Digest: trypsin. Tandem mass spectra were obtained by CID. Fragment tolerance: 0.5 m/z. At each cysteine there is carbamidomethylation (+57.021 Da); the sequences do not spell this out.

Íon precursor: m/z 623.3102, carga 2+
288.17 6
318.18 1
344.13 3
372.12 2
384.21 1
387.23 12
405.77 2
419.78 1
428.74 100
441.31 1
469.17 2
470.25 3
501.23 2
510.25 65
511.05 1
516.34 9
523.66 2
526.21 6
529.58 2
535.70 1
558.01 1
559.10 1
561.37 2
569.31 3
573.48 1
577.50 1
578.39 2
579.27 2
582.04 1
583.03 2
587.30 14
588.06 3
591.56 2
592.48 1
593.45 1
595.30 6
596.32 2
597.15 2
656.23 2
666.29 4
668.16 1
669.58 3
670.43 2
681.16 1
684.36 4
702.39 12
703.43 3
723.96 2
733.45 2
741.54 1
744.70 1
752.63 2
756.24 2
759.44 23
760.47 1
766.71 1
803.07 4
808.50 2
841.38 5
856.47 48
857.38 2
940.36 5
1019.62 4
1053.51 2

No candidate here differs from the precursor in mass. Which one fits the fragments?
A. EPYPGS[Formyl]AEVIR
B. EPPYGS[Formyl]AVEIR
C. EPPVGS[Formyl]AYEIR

A, which is EPYPGS[Formyl]AEVIR. Matched ions (b and y): 11 for A, 8 for B and 7 for C.

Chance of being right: 0.90
Fragment ions: y2 = 288.17, y3 = 387.23, y8²⁺ = 428.74, b4-H2O = 469.17, b4-NH3 = 470.25, y9²⁺ = 510.25, y4 = 516.34, b5-H2O = 526.21, y5-H2O = 569.31, y5 = 587.30, y6-H2O = 684.36, y6 = 702.39, y6 isotope = 703.43, y7 = 759.44, y7 isotope = 760.47, b8-H2O = 841.38, y8 = 856.47, y8 isotope = 857.38, b9-H2O = 940.36, y9 = 1019.62, b10-H2O = 1053.51